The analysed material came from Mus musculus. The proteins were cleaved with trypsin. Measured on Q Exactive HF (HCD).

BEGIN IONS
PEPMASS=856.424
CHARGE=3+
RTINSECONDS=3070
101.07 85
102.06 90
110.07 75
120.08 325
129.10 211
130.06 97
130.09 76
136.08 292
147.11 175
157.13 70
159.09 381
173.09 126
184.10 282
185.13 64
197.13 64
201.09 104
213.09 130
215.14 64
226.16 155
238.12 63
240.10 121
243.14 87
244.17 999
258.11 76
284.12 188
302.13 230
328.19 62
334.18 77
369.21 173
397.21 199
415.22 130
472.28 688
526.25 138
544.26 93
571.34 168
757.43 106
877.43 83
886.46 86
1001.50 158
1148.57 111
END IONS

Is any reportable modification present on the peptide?
Affirmative: succinylation on K19.

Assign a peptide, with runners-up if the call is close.
1) ETAIELGYLTAEQFDEWVK(+100.02)PK (secure, 99%)

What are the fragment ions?
244.17: y2
472.28: y3
159.09: imm(W)
120.08: imm(F)
136.08: imm(Y)
302.13: b3
129.10: y1-H2O
397.21: b4-H2O
284.12: b3-H2O
147.11: y1
571.34: y4
1001.50: y7
226.16: y2-H2O
526.25: b5-H2O
213.09: b2-H2O
415.22: b4
173.09: internal TA
240.10: internal EQ-H2O
1148.57: y8
757.43: y5
201.09: internal AE
544.26: b5
102.06: a1
243.14: internal IE
886.46: y6
101.07: imm(Q)
877.43: b8
334.18: internal LGY
258.11: internal EQ
130.09: y1-NH3
157.13: internal AI-CO
215.14: internal LT
197.13: internal LT-H2O
185.13: internal AI
328.19: internal VK(+100.02)

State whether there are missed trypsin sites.
None present.

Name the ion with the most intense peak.
The identity of the m/z 244.17 peak is y2: the last 2 residues (PK), charge 1+.

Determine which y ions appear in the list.
y1, y2, y3, y4, y5, y6, y7 and y8.